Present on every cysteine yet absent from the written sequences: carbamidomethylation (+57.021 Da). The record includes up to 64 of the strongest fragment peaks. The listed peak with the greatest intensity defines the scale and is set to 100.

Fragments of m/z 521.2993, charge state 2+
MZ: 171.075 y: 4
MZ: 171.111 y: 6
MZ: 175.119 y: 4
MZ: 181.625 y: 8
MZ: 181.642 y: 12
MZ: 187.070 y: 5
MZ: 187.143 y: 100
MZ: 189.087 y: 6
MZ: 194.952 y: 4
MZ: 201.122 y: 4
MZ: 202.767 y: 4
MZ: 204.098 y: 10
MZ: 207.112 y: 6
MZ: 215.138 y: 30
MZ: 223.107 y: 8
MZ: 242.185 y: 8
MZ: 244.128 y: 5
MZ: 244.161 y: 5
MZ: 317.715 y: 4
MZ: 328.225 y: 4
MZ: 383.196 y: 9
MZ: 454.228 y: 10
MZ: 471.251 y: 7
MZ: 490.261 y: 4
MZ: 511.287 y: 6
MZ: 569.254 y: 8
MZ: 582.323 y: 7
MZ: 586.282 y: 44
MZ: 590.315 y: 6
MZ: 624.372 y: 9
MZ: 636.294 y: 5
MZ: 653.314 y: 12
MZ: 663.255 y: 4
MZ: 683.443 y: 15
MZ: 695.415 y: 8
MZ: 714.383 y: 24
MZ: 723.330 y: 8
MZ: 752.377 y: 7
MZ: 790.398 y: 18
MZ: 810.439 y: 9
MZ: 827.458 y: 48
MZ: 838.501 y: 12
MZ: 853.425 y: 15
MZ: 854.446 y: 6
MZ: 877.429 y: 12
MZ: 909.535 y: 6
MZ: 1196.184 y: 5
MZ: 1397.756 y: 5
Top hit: TILKPGVEAN (confidence 0.99)
PTMs: none
Formula: C46H80N12O15
Monoisotopic mass: 1040.5866 Da
Share of listed intensity explained: 57%
Backbone bonds with an ion: 5 of 9
From protein: Transketolase 1 (TKL1, P23254)
Observed mass: 1040.584 Da
Assigned peaks: 187.070 y2-NH3, 187.143 a2, 204.098 y2, 215.138 b2, 242.185 int. LK, 328.225 b3, 454.228 int. PGVEA, 569.254 y6-NH3, 586.282 y6, 714.383 y7, 810.439 y8-NH3, 827.458 y8, 838.501 b8, 909.535 b9

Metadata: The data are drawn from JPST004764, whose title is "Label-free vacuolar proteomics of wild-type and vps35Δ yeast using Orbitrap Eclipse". Organism of origin: Saccharomyces cerevisiae. Experimental condition: strain: BY4741; material: isolated vacuoles; genotype: wild type; time: stationary phase. For digestion, trypsin was used. Mass spectrometer Orbitrap Eclipse, fragmentation HCD.